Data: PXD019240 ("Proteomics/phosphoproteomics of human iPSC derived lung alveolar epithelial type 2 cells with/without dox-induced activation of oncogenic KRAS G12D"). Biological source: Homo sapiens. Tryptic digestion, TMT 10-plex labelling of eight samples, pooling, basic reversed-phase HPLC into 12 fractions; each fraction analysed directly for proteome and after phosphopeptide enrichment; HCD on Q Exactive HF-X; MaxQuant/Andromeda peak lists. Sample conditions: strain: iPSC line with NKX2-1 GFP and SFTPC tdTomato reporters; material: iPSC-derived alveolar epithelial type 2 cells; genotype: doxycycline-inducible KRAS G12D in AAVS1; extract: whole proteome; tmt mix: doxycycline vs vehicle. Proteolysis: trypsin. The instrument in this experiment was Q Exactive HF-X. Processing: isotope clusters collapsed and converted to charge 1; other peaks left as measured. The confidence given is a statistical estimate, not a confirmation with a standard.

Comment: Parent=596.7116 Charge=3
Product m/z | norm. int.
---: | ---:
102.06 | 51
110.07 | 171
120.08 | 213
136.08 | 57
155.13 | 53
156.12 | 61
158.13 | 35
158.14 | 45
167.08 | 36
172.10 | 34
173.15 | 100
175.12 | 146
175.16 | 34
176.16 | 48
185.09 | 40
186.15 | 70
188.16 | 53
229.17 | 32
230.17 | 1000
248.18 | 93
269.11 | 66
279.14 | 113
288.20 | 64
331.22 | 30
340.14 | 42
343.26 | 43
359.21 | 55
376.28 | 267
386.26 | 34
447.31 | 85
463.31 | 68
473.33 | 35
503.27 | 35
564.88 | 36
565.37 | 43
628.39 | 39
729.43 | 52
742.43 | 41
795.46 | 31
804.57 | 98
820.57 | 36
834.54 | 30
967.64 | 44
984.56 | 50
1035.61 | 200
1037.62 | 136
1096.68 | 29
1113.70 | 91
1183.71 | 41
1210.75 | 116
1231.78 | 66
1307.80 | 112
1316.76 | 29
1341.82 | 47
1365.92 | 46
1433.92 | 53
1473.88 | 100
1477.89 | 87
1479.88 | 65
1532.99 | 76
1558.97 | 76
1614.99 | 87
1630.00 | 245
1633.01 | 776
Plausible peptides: {"[TMT6plex]-VK[Succinyl]ANLEK[TMT6plex]AK[TMT6plex]": "40%"}
Marked peaks: y1 (376.28) | y2 (447.31) | y3 (804.57) | y7 (1231.78) | b3 (628.39) | b4 (742.43) | b6 (984.56) | b7 (1341.82) | immonium E (102.06) | intact tag (230.17)